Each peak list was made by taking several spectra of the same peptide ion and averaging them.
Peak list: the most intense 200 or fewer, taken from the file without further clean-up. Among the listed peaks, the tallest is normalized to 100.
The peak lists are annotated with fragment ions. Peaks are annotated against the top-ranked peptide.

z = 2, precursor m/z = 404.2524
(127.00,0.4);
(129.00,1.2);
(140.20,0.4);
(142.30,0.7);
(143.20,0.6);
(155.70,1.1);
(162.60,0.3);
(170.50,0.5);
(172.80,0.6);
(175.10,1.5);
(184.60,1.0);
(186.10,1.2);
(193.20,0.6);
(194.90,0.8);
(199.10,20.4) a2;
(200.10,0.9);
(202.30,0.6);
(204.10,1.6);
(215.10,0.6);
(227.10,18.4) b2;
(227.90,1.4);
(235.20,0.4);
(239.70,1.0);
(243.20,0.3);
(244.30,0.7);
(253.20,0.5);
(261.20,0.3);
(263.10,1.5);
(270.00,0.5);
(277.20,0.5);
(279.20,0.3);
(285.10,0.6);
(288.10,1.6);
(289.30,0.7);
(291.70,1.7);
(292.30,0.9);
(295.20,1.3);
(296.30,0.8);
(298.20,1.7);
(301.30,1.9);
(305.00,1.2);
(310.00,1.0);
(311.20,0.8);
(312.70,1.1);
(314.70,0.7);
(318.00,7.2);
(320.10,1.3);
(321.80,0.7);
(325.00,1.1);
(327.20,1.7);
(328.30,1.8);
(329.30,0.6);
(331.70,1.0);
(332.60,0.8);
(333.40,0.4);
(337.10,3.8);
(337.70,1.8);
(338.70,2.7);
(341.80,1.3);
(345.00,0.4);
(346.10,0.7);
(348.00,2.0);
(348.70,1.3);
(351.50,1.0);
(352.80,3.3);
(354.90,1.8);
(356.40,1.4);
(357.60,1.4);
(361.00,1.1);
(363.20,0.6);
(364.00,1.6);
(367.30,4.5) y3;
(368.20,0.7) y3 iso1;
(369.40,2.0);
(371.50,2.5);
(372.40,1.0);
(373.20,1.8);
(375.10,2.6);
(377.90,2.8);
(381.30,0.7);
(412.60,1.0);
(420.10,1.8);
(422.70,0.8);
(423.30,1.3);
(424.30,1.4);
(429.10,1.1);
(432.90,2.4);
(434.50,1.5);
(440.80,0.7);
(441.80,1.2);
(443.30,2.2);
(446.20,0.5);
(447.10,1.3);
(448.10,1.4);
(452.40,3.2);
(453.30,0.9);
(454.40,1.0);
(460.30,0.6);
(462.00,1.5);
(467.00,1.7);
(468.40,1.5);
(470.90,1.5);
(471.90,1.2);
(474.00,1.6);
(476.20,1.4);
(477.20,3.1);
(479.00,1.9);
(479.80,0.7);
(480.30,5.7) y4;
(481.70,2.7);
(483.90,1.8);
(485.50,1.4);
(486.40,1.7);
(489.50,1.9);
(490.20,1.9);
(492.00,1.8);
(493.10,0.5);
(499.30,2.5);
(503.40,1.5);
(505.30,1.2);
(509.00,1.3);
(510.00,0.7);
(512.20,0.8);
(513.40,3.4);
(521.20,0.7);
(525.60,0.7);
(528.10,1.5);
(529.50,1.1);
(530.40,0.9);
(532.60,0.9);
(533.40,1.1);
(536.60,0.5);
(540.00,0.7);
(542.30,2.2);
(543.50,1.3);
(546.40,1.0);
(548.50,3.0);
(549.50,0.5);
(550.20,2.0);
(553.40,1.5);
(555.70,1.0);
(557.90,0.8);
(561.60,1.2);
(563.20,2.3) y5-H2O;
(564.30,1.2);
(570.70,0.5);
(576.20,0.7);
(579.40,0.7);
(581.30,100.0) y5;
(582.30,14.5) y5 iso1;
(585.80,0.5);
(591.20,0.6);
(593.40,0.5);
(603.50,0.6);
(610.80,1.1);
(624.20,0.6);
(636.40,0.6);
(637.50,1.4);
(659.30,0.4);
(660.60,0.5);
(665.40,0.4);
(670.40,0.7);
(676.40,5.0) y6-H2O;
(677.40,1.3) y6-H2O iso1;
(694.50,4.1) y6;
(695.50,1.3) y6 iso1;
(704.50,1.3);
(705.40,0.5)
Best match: IITLYGK
Match confidence: 98%
PTMs: none
Formula: C39H66N8O10
Theoretical neutral mass: 806.4902 Da
Protein: m7GpppX diphosphatase (nhm1, Q9P7C9)

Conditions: The sample originates from Schizosaccharomyces pombe. Fragmentation by CID. Fragment tolerance: 0.5 m/z.